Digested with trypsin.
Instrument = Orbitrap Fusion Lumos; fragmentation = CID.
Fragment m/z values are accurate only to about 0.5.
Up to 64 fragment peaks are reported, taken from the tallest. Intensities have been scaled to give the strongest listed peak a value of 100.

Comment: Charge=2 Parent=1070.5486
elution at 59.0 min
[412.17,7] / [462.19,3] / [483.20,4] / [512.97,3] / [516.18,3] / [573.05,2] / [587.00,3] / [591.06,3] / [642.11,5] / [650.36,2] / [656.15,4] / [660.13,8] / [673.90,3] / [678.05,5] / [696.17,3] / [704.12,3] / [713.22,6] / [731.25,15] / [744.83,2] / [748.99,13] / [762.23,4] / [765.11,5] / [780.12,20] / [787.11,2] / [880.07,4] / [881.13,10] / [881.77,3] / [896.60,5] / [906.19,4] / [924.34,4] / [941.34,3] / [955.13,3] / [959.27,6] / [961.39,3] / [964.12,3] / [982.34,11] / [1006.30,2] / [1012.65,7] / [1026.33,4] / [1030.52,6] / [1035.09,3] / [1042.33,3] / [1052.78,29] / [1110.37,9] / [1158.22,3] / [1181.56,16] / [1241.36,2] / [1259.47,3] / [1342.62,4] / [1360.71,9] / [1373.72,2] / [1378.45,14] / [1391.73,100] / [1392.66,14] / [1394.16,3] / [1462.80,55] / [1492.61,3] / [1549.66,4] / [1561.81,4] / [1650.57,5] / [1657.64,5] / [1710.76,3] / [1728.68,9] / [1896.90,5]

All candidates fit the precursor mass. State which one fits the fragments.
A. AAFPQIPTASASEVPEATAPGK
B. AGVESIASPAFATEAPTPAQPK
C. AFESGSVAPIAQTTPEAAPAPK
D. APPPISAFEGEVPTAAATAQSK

The answer is AFESGSVAPIAQTTPEAAPAPK, option C.

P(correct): 99%
Peak labels:
* 412.17 = y4
* 483.20 = y5
* 650.36 = a7
* 660.13 = b7-18
* 678.05 = b7
* 731.25 = b8-18
* 748.99 = b8
* 762.23 = y8-18
* 780.12 = y8
* 881.13 = y9
* 941.34 = b10-18
* 959.27 = b10
* 961.39 = y20(2+)
* 982.34 = y10
* 1030.52 = b11
* 1035.09 = y21(2+)
* 1110.37 = y11
* 1181.56 = y12
* 1241.36 = b13-18
* 1259.47 = b13
* 1342.62 = b14-18
* 1360.71 = b14
* 1373.72 = y14-18
* 1391.73 = y14
* 1392.66 = y14+i
* 1462.80 = y15
* 1561.81 = y16
* 1657.64 = b17
* 1710.76 = b18-18
* 1728.68 = b18
* 1896.90 = b20